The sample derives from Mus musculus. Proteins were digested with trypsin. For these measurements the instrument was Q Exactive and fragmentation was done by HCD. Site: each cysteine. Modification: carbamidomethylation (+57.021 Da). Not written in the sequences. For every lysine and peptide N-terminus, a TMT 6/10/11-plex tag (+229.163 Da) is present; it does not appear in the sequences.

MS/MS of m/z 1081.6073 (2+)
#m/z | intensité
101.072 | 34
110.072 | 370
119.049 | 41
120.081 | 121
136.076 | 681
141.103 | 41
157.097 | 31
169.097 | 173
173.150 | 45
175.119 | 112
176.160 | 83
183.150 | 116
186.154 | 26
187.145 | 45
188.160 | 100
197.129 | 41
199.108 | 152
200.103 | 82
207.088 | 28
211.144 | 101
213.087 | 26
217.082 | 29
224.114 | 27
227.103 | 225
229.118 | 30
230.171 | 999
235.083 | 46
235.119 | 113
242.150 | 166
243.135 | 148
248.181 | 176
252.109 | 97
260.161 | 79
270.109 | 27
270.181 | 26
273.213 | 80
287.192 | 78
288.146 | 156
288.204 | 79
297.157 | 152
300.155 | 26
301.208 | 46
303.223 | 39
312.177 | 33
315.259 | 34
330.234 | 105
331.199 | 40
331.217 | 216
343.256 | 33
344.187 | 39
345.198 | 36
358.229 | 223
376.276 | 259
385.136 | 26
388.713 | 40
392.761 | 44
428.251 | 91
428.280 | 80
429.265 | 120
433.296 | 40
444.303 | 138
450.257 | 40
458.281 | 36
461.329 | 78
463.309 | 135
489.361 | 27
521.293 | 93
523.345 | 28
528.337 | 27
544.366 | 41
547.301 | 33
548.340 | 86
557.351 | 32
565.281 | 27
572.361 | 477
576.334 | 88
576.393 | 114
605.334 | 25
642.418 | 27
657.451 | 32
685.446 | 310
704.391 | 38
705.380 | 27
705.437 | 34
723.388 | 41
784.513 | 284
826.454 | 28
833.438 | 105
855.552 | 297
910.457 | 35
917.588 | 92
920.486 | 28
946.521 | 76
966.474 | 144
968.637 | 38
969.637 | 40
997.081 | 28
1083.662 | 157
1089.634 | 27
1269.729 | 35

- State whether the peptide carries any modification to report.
  No, none.

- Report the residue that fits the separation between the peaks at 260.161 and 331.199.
  They sit 71.038 apart, and that matches alanine (A) (residue mass 71.037).

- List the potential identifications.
  TLQLVALDADTINHPAQL, probability 0.99

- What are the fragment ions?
    101.072 Q immonium
  110.072 H immonium
  230.171 cleaved tag
  242.150 y2-18
  243.135 y2-17
  260.161 y2
  297.157 int(PAQ)
  300.155 int(ALD)
  303.223 a1
  331.199 y3
  331.217 b1
  428.251 y4
  444.303 b2
  544.366 a3
  572.361 b3
  657.451 a4
  685.446 b4
  784.513 b5
  855.552 b6
  968.637 b7
  969.637 b7 isotope
  1083.662 b8
  1269.729 b10